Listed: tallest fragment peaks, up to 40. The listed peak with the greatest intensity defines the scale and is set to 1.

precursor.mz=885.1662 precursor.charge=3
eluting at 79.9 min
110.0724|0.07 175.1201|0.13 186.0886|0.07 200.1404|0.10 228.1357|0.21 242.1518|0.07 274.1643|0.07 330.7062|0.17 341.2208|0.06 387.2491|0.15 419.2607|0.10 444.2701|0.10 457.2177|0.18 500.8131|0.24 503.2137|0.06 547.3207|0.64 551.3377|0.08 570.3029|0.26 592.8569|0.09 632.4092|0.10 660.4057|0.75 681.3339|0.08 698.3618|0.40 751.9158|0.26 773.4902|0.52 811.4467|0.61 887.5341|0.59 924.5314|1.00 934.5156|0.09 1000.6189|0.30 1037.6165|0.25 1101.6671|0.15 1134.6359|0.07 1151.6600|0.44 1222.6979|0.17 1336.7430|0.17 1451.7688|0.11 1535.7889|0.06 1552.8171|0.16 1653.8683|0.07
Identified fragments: 175.1201 -> y1 +R; 457.2177 -> y4 +D(-18.01)NA; 570.3029 -> y5 +I; 698.3618 -> y6 +Q; 811.4467 -> y7 +L; 924.5314 -> y8 +L; 1037.6165 -> y9 +I; 1151.6600 -> y10 +N; 1222.6979 -> y11 +A; 1336.7430 -> y12 +N; 1451.7688 -> y13 +D; 1552.8171 -> y14 +T; 1653.8683 -> y15 +T; 419.2607 -> b1 +(+304.21)-N; 547.3207 -> b2 +Q; 660.4057 -> b3 +I; 773.4902 -> b4 +L; 887.5341 -> b5 +N; 1000.6189 -> b6 +L; 1101.6671 -> b7 +T; 681.3339 -> y6-NH3; 1134.6359 -> y10-NH3; 1535.7889 -> y14-NH3; 632.4092 -> a3; 186.0886 -> int. NA; 200.1404 -> int. LN-CO; 228.1357 -> int. LN; 242.1518 -> int. QI; 341.2208 -> int. ILN
Top hit: (+304.21)-NQILNLTTDNANILLQID(-18.01)NAR
Confidence: 0.85
Mods: a TMTpro tag on the N-terminus and dehydration on D18
Elemental formula: C108[13C]7H194N32[15N]2O37
Share of listed intensity explained: 85%
Order taken from the database: D18-A20

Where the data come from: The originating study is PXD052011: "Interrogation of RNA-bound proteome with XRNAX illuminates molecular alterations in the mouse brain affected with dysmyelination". Sample from Mus musculus. Proteolysis: trypsin. The spectra come from Q Exactive HF-X, and fragmentation was by HCD.